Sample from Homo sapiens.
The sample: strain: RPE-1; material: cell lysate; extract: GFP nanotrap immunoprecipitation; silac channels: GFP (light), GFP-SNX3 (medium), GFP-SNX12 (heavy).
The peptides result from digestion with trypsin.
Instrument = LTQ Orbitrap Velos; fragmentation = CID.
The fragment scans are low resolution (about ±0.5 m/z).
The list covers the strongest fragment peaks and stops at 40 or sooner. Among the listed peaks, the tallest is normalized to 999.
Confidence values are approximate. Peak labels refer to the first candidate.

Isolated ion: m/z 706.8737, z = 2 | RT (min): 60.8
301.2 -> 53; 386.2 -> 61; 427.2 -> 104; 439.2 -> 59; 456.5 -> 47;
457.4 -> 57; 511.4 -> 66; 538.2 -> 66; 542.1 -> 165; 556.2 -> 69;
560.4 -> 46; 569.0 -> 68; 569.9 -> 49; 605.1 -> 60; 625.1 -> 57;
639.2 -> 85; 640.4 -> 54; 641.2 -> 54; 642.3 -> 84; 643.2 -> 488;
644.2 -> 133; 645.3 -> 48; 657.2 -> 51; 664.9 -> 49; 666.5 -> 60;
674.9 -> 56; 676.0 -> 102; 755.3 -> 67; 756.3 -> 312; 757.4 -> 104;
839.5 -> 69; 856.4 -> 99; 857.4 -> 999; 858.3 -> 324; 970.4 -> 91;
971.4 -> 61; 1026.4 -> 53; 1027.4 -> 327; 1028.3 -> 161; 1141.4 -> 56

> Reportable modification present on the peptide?
Yes, the peptide bears a heavy SILAC label on R13.

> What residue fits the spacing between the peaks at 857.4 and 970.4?
The spacing comes out at 113.0. That corresponds to leucine or isoleucine (L/I), residue mass 113.1.

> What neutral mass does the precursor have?
(m/z − 1.00728) × 2 = 1411.733 Da.

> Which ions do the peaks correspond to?
y3 at 427.2, y4 at 542.1, y5 at 643.2, y6 at 756.3, y7 at 857.4, y8 at 970.4, y9 at 1027.4, b4 at 386.2, b6 at 556.2, y5-H2O at 625.1, y7-H2O at 839.5, b6-H2O at 538.2, b7-H2O at 639.2, y5+i at 644.2, y6+i at 757.4, y7+i at 858.3, y8+i at 971.4, y9+i at 1028.3

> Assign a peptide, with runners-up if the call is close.
VSAQGITLTDNQR[+10.0083], very high

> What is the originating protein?
Tensin-1 (TNS1, Q9HBL0), residues 1745 to 1757; it is shared, with other genes numbering 2.

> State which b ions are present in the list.
b4 and b6.

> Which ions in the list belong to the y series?
y3, y4, y5, y6, y7, y8 and y9.